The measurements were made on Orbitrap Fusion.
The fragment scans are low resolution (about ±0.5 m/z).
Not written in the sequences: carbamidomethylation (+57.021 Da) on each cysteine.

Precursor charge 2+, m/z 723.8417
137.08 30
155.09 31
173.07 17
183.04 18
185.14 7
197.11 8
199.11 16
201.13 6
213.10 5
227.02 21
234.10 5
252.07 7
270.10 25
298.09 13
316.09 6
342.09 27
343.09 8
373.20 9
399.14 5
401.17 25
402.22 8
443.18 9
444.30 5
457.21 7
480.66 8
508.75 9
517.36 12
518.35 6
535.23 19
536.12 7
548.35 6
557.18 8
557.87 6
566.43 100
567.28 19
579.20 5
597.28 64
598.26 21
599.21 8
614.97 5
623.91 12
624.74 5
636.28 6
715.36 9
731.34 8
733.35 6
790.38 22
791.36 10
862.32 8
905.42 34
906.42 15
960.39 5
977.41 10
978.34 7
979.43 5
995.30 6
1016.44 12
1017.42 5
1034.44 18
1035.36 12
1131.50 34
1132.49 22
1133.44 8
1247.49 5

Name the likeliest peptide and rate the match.
EADPEDGK[Label:13C(6)15N(2)]PVMDK[Label:13C(6)15N(2)] (prob. 99%)

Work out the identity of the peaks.
155.09 is y1+ | 270.10 is y2+ | 401.17 is y3+ | 597.28 is y5+ | 733.35 is y6+ | 790.38 is y7+ | 905.42 is y8+ | 1034.44 is y9+ | 1131.50 is y10+ | 566.43 is y10++ | 623.91 is y11++ | 201.13 is b2+ | 316.09 is b3+ | 137.08 is y1-H2O+ | 252.07 is y2-H2O+ | 579.20 is y5-H2O+ | 1016.44 is y9-H2O+ | 508.75 is y9-H2O++ | 183.04 is b2-H2O+ | 298.09 is b3-H2O+ | 173.07 is a2+ | 402.22 is y3+ 13C | 598.26 is y5+ 13C | 791.36 is y7+ 13C | 906.42 is y8+ 13C | 1035.36 is y9+ 13C | 1132.49 is y10+ 13C